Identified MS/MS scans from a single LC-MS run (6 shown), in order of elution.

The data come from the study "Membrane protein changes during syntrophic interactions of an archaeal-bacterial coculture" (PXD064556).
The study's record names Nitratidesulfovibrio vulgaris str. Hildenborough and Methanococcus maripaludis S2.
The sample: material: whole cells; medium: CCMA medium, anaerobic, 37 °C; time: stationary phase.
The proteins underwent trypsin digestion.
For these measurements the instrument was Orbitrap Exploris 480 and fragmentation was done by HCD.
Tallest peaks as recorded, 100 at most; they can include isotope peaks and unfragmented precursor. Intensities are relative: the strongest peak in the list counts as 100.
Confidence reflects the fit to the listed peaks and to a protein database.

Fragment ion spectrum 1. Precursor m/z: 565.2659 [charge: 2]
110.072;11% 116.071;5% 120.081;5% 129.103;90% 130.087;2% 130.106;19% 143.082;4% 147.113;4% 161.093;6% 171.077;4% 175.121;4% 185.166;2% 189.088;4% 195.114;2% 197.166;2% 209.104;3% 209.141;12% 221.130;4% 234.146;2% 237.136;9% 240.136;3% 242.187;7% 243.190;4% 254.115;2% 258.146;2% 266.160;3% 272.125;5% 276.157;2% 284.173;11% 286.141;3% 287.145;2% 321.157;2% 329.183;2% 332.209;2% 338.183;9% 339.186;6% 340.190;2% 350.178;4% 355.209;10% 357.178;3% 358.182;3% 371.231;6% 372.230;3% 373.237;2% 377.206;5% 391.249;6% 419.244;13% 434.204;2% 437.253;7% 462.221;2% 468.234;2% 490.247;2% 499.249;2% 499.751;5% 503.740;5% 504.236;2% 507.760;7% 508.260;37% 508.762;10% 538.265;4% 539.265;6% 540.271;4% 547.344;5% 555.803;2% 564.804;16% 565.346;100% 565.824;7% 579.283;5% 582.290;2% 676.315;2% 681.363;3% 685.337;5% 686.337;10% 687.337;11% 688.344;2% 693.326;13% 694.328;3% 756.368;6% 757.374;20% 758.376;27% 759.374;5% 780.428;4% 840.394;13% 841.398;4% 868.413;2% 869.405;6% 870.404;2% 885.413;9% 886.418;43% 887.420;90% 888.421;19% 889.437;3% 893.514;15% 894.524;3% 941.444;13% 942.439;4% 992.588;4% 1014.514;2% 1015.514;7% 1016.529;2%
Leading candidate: STTFNAMTEK
Chance of being right: 90%
Calculated monoisotopic mass: 1128.5121 Da
Precursor error: +4.5 ppm
Bond coverage: 7 of 9
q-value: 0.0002
Annotation:
mz,ion
147.113,y1
276.157,y2
377.206,y3
579.283,y5
693.326,y6
840.394,y7
941.444,y8
189.088,b2
129.103,y1-H2O
130.087,y1-NH3
258.146,y2-H2O
462.221,y8-H2O 2+
171.077,b2-H2O
272.125,b3-H2O
161.093,a2
120.081,immonium F
130.106,y1-H2O iso1
694.328,y6 iso1
841.398,y7 iso1
Probable second peptide in the scan: IKEAFAEYR, 2+, precursor 563.80. Ions: y1 175.121, b2 242.187, y2 338.183, b3 371.231, y4 538.265, y5 685.337, y6 756.368, y7 885.413

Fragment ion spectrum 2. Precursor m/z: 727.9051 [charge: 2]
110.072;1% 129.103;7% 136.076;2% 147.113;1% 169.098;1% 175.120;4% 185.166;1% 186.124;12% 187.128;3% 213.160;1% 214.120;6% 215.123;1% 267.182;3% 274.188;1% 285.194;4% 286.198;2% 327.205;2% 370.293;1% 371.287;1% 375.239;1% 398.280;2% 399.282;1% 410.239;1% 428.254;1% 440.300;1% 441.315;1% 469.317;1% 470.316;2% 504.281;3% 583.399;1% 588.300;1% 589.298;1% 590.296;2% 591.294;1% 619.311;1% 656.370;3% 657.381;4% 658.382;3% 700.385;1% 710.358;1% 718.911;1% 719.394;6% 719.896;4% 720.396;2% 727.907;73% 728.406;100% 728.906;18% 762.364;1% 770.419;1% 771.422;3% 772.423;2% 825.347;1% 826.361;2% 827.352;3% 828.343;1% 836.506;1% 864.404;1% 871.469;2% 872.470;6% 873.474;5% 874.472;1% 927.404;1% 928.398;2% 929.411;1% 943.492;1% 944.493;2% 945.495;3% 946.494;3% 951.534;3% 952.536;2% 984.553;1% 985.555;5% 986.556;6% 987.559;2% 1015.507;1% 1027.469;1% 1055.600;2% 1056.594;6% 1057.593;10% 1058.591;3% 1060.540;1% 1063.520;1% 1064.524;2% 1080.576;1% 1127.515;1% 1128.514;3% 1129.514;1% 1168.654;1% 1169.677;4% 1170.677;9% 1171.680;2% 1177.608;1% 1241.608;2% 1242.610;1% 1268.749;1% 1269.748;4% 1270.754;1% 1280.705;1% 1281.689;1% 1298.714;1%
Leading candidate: RVLAPLGEDESIR
Chance of being right: 90%
Calculated monoisotopic mass: 1453.7889 Da
Precursor error: +4.6 ppm
Bond coverage: 6 of 12
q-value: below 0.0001
Annotation:
mz,ion
175.120,y1
375.239,y3
504.281,y4
619.311,y5
1015.507,y9
1298.714,y12
440.300,b4
836.506,b8
951.534,b9
1080.576,b10
1280.705,b12
1281.689,y12-NH3
410.239,b8-NH3 2+
718.911,prec-H2O 2+
719.394,prec-NH3 2+
727.907,prec 2+
719.896,prec-NH3 2+ iso1
720.396,prec-NH3 2+ iso2
728.406,prec 2+ iso1
728.906,prec 2+ iso2
952.536,b9 iso1
Probable second peptide in the scan: GKVIALTNPGVEVR, 2+, precursor 726.93. Ions: b2 186.124, y2 274.188, b3 285.194, b4 398.280, b5 469.317, y7 770.419, y8 871.469, y9 984.553, y10 1055.600

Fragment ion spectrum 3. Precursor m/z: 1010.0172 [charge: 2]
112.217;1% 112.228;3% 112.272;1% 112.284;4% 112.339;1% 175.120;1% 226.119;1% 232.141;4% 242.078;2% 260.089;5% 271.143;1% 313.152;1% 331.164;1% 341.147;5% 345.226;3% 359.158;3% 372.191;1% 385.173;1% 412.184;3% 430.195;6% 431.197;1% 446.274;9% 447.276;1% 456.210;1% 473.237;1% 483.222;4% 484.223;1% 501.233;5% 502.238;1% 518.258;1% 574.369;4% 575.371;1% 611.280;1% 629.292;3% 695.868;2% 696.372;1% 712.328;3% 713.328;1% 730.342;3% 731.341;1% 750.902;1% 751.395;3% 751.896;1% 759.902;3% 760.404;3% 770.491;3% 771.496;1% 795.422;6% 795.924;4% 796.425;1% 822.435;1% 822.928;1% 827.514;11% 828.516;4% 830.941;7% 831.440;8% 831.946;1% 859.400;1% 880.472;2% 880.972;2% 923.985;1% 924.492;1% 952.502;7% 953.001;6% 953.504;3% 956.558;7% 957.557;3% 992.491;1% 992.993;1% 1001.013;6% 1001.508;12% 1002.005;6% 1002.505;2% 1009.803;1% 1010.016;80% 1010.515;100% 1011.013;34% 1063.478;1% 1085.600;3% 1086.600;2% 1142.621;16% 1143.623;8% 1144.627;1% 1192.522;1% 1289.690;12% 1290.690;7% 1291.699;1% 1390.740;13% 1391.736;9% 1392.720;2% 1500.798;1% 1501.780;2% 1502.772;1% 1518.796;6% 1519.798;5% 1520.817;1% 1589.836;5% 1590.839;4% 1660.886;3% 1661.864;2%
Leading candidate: DGSVAAQTFGEEGPVKTLGR
Chance of being right: 99%
Calculated monoisotopic mass: 2018.0069 Da
Precursor error: +6.4 ppm
Bond coverage: 18 of 19
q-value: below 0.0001
Annotation:
mz,ion
175.120,y1
232.141,y2
345.226,y3
446.274,y4
574.369,y5
770.491,y7
827.514,y8
956.558,y9
1085.600,y10
1142.621,y11
1289.690,y12
1390.740,y13
695.868,y13 2+
1518.796,y14
759.902,y14 2+
1589.836,y15
795.422,y15 2+
1660.886,y16
830.941,y16 2+
880.472,y17 2+
923.985,y18 2+
952.502,y19 2+
260.089,b3
359.158,b4
430.195,b5
501.233,b6
629.292,b7
730.342,b8
1063.478,b11
1192.522,b12
1500.798,y14-H2O
1501.780,y14-NH3
750.902,y14-H2O 2+
751.395,y14-NH3 2+
822.435,y16-NH3 2+
242.078,b3-H2O
341.147,b4-H2O
412.184,b5-H2O
483.222,b6-H2O
611.280,b7-H2O
712.328,b8-H2O
859.400,b9-H2O
331.164,a4
473.237,a6
1001.013,prec-H2O 2+
1001.508,prec-NH3 2+
1010.016,prec 2+
271.143,int. AAQ
372.191,int. AAQT
431.197,b5 iso1
447.276,y4 iso1
484.223,b6-H2O iso1
502.238,b6 iso1
575.371,y5 iso1
696.372,y13 2+ iso1
713.328,b8-H2O iso1
731.341,b8 iso1
751.896,y14-NH3 2+ iso1
760.404,y14 2+ iso1
771.496,y7 iso1
795.924,y15 2+ iso1
796.425,y15 2+ iso2
828.516,y8 iso1
831.440,y16 2+ iso1
831.946,y16 2+ iso2
880.972,y17 2+ iso1
924.492,y18 2+ iso1
953.001,y19 2+ iso1
953.504,y19 2+ iso2
957.557,y9 iso1
1002.005,prec-NH3 2+ iso1
1002.505,prec-NH3 2+ iso2
1010.515,prec 2+ iso1
1011.013,prec 2+ iso2
1086.600,y10 iso1
1143.623,y11 iso1
1144.627,y11 iso2
1290.690,y12 iso1
1291.699,y12 iso2
1391.736,y13 iso1
1502.772,y14-NH3 iso1
1519.798,y14 iso1
1590.839,y15 iso1

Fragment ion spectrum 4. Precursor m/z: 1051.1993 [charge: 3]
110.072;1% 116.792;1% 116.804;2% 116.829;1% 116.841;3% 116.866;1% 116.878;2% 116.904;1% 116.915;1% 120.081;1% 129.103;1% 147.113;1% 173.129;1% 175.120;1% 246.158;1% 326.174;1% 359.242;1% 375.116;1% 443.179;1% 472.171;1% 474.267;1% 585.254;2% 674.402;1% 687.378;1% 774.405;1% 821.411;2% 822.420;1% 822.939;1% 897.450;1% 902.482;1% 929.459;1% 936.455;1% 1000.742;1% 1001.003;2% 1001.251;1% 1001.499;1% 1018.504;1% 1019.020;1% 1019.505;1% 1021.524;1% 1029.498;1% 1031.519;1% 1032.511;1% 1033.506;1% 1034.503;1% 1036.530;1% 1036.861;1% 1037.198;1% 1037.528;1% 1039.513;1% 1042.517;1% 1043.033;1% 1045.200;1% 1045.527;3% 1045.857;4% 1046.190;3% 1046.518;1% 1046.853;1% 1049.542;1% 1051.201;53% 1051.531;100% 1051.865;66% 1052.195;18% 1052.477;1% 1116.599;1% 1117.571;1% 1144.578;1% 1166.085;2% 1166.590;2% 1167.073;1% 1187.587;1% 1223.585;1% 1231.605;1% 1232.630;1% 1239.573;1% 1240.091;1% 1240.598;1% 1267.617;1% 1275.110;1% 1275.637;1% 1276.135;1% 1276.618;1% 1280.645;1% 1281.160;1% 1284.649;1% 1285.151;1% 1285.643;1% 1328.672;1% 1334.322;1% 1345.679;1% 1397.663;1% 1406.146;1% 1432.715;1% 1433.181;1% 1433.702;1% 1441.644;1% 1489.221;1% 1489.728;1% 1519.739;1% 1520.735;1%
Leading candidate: PAMHRLDWTNAWTGRLEGQQEAPFALR
Chance of being right: 90%
Calculated monoisotopic mass: 3150.5570 Da
Precursor error: +6.0 ppm
Bond coverage: 9 of 26
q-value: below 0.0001
Annotation:
mz,ion
175.120,y1
359.242,y3
674.402,y6
1116.599,y10
1166.085,y20 2+
1223.585,y21 2+
821.411,b7
897.450,b15 2+
1018.504,b17 2+
1239.573,b21 2+
1275.110,b22 2+
1432.715,b25 2+
1489.221,b26 2+
1042.517,y9-NH3
1276.618,b11-NH3
1045.200,prec-H2O 3+
1045.527,prec-NH3 3+
1051.201,prec 3+
110.072,immonium H
120.081,immonium F
822.420,b7 iso1
1045.857,prec-NH3 3+ iso1
1046.190,prec-NH3 3+ iso2
1046.518,prec-NH3 3+ iso3
1051.531,prec 3+ iso1
1051.865,prec 3+ iso2
1052.195,prec 3+ iso3
1166.590,y20 2+ iso1
1489.728,b26 2+ iso1

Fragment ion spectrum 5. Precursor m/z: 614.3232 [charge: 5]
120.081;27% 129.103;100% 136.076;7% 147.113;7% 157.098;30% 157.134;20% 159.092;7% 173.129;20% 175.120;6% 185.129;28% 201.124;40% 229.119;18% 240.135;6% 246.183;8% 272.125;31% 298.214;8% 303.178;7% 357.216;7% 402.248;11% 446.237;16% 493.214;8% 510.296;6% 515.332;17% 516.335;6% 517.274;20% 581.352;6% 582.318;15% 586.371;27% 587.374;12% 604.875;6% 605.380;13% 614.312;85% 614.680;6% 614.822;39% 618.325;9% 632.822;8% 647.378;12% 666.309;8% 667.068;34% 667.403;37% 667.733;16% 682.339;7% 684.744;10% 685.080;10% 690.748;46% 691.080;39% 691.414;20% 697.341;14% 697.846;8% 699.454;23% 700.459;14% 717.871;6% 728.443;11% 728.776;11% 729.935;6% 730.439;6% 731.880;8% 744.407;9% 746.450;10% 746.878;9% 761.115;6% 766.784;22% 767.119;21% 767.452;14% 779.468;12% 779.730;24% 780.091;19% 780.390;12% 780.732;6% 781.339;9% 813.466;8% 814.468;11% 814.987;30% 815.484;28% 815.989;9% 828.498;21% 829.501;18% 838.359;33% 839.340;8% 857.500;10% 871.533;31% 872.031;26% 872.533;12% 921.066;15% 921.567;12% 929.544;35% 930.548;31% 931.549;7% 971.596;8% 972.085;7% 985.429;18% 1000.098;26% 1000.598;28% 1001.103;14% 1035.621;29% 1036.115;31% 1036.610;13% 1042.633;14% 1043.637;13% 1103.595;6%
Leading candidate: SIYKIEENEKEVLVEFRDDITAGNGAK
Chance of being right: 99%
Calculated monoisotopic mass: 3066.5510 Da
Precursor error: +9.3 ppm
Bond coverage: 11 of 26
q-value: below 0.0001
Annotation:
mz,ion
147.113,y1
446.237,y5
517.274,y6
618.325,y7
632.822,y12 2+
697.341,y13 2+
746.878,y14 2+
201.124,b2
682.339,b11 2+
731.880,b12 2+
779.730,b19 3+
129.103,y1-H2O
173.129,a2
120.081,immonium F
136.076,immonium Y
697.846,y13 2+ iso1
Probable second peptide in the scan: ALLTELALVQR, 2+, precursor 613.88. Ions: y1 175.120, b2 185.129, b3 298.214, y2 303.178, y3 402.248, y4 515.332, y5 586.371, y6 699.454, y7 828.498, y8 929.544, y9 1042.633

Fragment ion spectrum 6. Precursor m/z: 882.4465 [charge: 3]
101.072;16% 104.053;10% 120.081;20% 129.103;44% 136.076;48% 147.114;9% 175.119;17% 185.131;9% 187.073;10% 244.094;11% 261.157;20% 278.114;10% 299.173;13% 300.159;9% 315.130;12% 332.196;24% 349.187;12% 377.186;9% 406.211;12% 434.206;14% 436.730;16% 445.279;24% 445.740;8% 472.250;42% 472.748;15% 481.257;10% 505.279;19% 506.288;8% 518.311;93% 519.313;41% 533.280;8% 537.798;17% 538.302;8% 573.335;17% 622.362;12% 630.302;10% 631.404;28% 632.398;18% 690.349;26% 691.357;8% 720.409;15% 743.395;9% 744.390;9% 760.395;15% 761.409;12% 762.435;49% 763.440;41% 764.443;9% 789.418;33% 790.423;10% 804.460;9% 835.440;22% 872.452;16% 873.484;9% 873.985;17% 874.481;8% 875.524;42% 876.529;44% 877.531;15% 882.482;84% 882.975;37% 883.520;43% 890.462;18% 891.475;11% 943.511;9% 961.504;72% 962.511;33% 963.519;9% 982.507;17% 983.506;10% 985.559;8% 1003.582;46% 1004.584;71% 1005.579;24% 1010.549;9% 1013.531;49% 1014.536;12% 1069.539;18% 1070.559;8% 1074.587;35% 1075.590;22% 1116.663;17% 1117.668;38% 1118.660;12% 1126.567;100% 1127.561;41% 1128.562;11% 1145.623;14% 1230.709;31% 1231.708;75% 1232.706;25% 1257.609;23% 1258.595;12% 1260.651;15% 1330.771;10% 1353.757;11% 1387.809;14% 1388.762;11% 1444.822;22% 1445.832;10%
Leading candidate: KADFEVVTAIADQMGSFDFQLANK
Chance of being right: 90%
Calculated monoisotopic mass: 2644.2843 Da
Precursor error: +12.6 ppm
Bond coverage: 18 of 23
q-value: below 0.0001
Annotation:
mz,ion
147.114,y1
261.157,y2
332.196,y3
445.279,y4
573.335,y5
720.409,y6
835.440,y7
982.507,y8
1069.539,y9
1126.567,y10
1257.609,y11
690.349,b6
789.418,b7
890.462,b8
445.740,b8 2+
961.504,b9
481.257,b9 2+
1074.587,b10
537.798,b10 2+
1145.623,b11
1260.651,b12
760.395,b14 2+
129.103,y1-H2O
872.452,b8-H2O
436.730,b8-H2O 2+
943.511,b9-H2O
472.250,b9-H2O 2+
299.173,int. LAN
300.159,int. IAD
315.130,int. ADQ
101.072,immonium Q
104.053,immonium M
120.081,immonium F
472.748,b9-H2O 2+ iso1
538.302,b10 2+ iso1
691.357,b6 iso1
790.423,b7 iso1
962.511,b9 iso1
963.519,b9 iso2
983.506,y8 iso1
1075.590,b10 iso1
1127.561,y10 iso1
1128.562,y10 iso2
Probable second peptide in the scan: GVYGGVNLQIMLPFVR, 2+, precursor 881.99. Ions: y1 175.119, b4 377.186, b5 434.206, y4 518.311, y6 762.435, y7 875.524, y8 1003.582, y9 1116.663, y10 1230.709